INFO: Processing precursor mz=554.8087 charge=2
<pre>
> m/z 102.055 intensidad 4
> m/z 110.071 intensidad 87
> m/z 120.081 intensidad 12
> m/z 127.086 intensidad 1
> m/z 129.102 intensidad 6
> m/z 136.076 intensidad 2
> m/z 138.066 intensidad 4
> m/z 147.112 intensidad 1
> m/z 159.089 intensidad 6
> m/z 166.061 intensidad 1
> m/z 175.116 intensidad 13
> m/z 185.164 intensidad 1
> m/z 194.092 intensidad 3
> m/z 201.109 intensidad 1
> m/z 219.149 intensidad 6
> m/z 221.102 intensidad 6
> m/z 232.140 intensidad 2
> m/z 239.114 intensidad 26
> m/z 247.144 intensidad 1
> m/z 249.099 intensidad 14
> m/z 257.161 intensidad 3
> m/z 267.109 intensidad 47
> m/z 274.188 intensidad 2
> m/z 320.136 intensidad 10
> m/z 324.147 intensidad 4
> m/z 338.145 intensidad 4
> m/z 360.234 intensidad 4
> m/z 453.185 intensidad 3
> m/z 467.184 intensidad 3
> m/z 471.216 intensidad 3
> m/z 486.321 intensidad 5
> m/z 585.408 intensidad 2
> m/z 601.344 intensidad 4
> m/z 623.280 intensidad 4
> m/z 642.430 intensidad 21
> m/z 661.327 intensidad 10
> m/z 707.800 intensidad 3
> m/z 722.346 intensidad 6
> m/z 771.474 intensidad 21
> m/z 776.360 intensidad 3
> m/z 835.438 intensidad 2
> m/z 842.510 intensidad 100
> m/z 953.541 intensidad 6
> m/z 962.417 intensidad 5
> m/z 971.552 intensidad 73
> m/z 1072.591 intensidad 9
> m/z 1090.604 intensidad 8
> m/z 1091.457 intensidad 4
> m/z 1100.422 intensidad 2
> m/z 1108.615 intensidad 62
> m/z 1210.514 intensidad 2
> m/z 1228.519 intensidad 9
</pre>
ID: HEAEGVVIVR (99%)
Formula: C48H81N15O15 | Theoretical neutral mass: 1107.6037 Da | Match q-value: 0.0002 | Neutral mass: 1107.603 Da
Peak labels:
842.510 → y8
110.071 → imm(H)
971.552 → y9
1108.615 → parent
267.109 → b2
239.114 → a2
771.474 → y7
642.430 → y6
249.099 → b2-H2O
175.116 → y1
320.136 → b3-H2O
953.541 → y9-H2O
722.346 → b7
102.055 → imm(E)
338.145 → b3
623.280 → b6
467.184 → b4
257.161 → y2-NH3
274.188 → y2
585.408 → y5
835.438 → b8

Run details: Proteolysis: trypsin.